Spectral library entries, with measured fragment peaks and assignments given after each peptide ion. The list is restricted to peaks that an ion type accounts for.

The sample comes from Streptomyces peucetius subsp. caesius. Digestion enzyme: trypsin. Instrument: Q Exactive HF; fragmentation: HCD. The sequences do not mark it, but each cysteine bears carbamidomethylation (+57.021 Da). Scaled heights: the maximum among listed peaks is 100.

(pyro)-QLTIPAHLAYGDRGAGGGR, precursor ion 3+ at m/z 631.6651
• 727.87 → 100 <y15++>
• 575.29 → 17 <y12++>
• 326.17 → 17 <b3+>
• 518.75 → 15 <y11++>
• 175.12 → 11 <y1+>
• 643.82 → 10 <y13++>
• 306.16 → 9 <internal PAH>
• 679.34 → 8 <y14++>
• 251.15 → 7 <internal HL>
• 719.36 → 7 <y15-NH3++>
• 419.24 → 7 <internal IPAH>
• 474.24 → 6 <y6+>
• 315.67 → 5 <y7++>
• 308.16 → 5 <b3-H2O+>
• 1019.46 → 5 <y11-NH3+>
• 209.10 → 4 <internal AH>
• 948.43 → 4 <y10-NH3+>
• 225.12 → 4 <b2+>
• 223.16 → 3 <internal HL-CO>
• 546.30 → 3 <b10++>
Confidence: 99%

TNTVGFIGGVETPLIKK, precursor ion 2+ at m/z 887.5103
• 1041.63 → 100 <y10+>
• 299.14 → 73 <b3-H2O+>
• 1358.81 → 66 <y13+>
• 216.10 → 63 <b2+>
• 129.10 → 52 <y1-H2O+>
• 317.15 → 50 <b3+>
• 598.43 → 50 <y5+>
• 1154.72 → 48 <y11+>
• 147.11 → 22 <y1+>
• 398.20 → 21 <b4-H2O+>
• 275.21 → 20 <y2+>
• 201.12 → 20 <internal TV>
• 984.62 → 19 <y9+>
• 1301.79 → 17 <y12+>
• 699.48 → 17 <y6+>
• 602.29 → 17 <b6-H2O+>
• 130.09 → 15 <y1-NH3+>
• 603.28 → 14 <b6-NH3+>
• 173.13 → 13 <internal TV-CO>
• 828.53 → 13 <y7+>
• 211.14 → 13 <internal PL>
• 324.23 → 12 <internal PLI>
• 242.19 → 11 <internal IK>
• 455.22 → 11 <b5-H2O+>
• 1457.88 → 11 <y14+>
Confidence: 99%

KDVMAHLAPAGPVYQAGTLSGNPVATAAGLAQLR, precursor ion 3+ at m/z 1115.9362
• 1167.68 → 100 <y12+>
• 866.45 → 39 <b8+>
• 971.56 → 37 <y10+>
• 1425.78 → 35 <y15+>
• 1338.75 → 29 <y14+>
• 900.52 → 26 <y9+>
• 657.40 → 18 <y6+>
• 795.42 → 17 <b7+>
• 728.44 → 17 <y7+>
• 799.48 → 17 <y8+>
• 1281.72 → 14 <y13+>
• 1538.89 → 11 <y16+>
• 487.30 → 10 <y4+>
• 1696.92 → 9 <y18+>
• 422.24 → 9 <internal PAGPV>
• 1091.56 → 8 <b11+>
• 1450.75 → 8 <b14+>
• 1070.62 → 8 <y11+>
• 1287.69 → 8 <b13+>
• 682.34 → 8 <b6+>
• 789.91 → 6 <b15++>
• 1767.97 → 6 <y19+>
• 644.35 → 6 <b13++>
• 1090.05 → 6 <b22++>
• 1578.82 → 6 <b15+>
• 416.26 → 6 <y3+>
• 838.46 → 6 <a8+>
• 1034.53 → 5 <b10+>
• 585.30 → 5 <internal PAGPVY>
• 960.99 → 5 <b19++>
• 952.49 → 5 <b19-NH3++>
• 1639.90 → 4 <y17+>
Confidence: 99%

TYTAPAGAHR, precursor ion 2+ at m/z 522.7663
• 237.12 → 100 <a2+>
• 608.33 → 90 <y6+>
• 780.41 → 45 <y8+>
• 304.67 → 35 <y6++>
• 265.12 → 30 <b2+>
• 348.16 → 25 <b3-H2O+>
• 679.36 → 23 <y7+>
• 175.12 → 19 <y1+>
• 366.17 → 11 <b3+>
• 136.08 → 10 <imm Y>
• 511.27 → 10 <y5+>
• 74.06 → 7 <a1+>
• 440.24 → 6 <y4+>
• 591.30 → 6 <y6-NH3+>
• 173.09 → 5 <internal TA>
• 247.11 → 4 <b2-H2O+>
• 419.19 → 4 <b4-H2O+>
• 145.10 → 4 <internal TA-CO>
• 662.34 → 3 <y7-NH3+>
Confidence: 99%

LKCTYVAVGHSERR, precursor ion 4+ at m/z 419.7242
• 456.24 → 100 <y8++>
• 136.08 → 71 <imm Y>
• 175.12 → 52 <y1+>
• 505.78 → 40 <y9++>
• 371.19 → 39 <y6++>
• 143.12 → 24 <internal VA-CO>
• 331.22 → 20 <y2+>
• 362.68 → 16 <y6-NH3++>
• 195.09 → 12 <internal GH>
• 334.17 → 11 <y5-NH3++>
• 425.15 → 10 <internal CTY>
• 530.27 → 10 <y4-NH3+>
• 342.68 → 10 <y5++>
• 171.11 → 9 <internal VA>
• 362.19 → 8 <y6-H2O++>
• 587.31 → 8 <y10++>
• 547.30 → 8 <y4+>
• 412.21 → 7 <y7-NH3++>
• 407.14 → 7 <internal CTY-H2O>
Confidence: 99%